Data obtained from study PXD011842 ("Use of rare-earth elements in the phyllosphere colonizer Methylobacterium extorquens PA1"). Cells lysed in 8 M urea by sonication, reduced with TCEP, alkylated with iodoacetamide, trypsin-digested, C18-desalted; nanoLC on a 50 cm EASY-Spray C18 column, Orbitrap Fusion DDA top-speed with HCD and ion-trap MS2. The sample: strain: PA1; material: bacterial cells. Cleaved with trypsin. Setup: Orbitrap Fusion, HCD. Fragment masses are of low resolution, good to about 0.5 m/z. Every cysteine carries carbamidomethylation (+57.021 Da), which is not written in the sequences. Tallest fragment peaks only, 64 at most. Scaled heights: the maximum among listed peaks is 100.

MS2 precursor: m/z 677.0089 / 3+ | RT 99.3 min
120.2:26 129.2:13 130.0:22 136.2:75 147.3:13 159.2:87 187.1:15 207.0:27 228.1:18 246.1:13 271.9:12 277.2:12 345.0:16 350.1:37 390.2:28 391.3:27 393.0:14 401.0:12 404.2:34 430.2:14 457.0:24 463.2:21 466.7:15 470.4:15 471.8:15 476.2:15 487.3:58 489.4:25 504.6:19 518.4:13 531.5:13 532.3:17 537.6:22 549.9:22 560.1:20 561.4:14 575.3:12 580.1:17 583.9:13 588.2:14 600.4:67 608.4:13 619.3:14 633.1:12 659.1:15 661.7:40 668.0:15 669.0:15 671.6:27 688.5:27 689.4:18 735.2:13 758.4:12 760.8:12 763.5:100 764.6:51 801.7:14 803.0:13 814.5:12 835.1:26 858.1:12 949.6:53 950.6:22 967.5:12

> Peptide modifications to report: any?
No, there is none to report.

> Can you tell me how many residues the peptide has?
A total of 17 residues.

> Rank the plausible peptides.
YADLSQECLWYIGGIIK (99%)

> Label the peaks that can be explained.
y7 = 763.5, imm W = 159.2, imm Y = 136.2, y6 = 600.4, y5 = 487.3, y8 = 949.6, y7 isotope = 764.6, b3 = 350.1, b7 2+ = 404.2, a2 = 207.0, y1-NH3 = 130.0, y8 isotope = 950.6, b4 = 463.2, y4 = 430.2, y1 = 147.3, y1-H2O = 129.2, b8 = 967.5

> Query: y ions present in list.
y1, y4, y5, y6, y7 and y8.